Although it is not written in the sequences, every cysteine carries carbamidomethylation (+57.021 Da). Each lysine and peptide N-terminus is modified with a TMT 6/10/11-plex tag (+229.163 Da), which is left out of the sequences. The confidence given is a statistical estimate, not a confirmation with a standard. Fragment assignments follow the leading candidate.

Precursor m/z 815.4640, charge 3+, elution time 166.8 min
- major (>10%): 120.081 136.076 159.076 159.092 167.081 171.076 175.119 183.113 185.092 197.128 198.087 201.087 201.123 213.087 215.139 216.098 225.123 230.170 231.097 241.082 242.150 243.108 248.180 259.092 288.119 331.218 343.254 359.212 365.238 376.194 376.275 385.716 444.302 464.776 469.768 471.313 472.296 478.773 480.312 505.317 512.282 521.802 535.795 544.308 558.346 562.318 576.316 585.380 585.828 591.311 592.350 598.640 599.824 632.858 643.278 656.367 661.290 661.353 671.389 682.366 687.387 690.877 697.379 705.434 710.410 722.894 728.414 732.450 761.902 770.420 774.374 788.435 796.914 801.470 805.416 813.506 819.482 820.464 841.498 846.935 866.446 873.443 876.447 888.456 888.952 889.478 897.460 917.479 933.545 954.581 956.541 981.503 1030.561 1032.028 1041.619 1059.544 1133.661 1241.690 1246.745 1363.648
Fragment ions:
- y1 +K, 376.275
- y2 +E, 505.317
- y3 +S, 592.350
- y4 +L, 705.434
- y5 +D, 820.464
- y6 +L, 933.545
- y8 +SI, 1133.661
- y9 +I, 1246.745
- b1 +E, 359.212
- b2 +L, 472.296
- b3 +L, 585.380
- b4 +F, 732.450
- b5 +S, 819.482
- b6 +H, 956.541
- b6++, 478.773
- b7++ +N, 535.795
- b8++ +Q, 599.824
- b9++ +I, 656.367
- b5-H2O, 801.470
- b6-H2O++, 469.768
- b8-NH3++, 591.311
- b10-H2O++, 690.877
- a1, 331.218
- a2, 444.302
- Imm-F, 120.081
- tag ion, 230.170
Proposed sequence: ELLFSHNQISILDLSEK - 0.99
Mods: only the fixed ones | Precursor mass error: -1.1 ppm | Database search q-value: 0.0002 | Observed mass: 2443.370 Da | Order not fixed by the main ion series: S10-I11

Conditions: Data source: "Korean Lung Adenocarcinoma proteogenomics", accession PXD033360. The origin of the sample is Homo sapiens. Conditions of this sample: material: lung tissue; clinical group: never-smoker lung adenocarcinoma without EGFR or ALK alteration; extract: tryptic peptides, high-pH reversed-phase fraction, global proteome; fraction: 10. Enzymatic digestion was performed using trypsin. For these measurements the instrument was Q Exactive and fragmentation was done by HCD.